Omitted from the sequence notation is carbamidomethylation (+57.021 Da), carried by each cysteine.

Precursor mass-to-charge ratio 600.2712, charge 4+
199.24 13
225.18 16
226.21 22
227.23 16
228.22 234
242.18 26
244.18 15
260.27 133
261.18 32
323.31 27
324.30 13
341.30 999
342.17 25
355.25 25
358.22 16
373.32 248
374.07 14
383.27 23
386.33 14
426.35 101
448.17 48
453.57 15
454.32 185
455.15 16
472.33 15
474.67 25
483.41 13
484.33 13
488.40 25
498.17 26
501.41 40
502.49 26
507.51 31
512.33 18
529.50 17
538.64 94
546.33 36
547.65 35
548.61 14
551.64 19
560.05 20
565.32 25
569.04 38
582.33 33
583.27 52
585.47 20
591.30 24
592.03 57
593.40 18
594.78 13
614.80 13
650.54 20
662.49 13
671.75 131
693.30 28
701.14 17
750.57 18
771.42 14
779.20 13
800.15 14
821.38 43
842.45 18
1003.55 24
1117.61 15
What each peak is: 1003.55 = y9; 671.75 = y12^2; 498.17 = b4
Suggested sequence: SHCLSEGATNPQISHSNSMQGR
Est. probability: 90%
PTMs: only the fixed ones
Chemical formula: C94H152N34O36S2
Monoisotopic mass: 2397.0550 Da
Species: Homo sapiens

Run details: Species in the dataset: Homo sapiens and Human coronavirus OC43. Proteins were cut into peptides with trypsin. The spectra come from Orbitrap Fusion Lumos, and fragmentation was by HCD. MS2 resolution: low (0.5 m/z tolerance).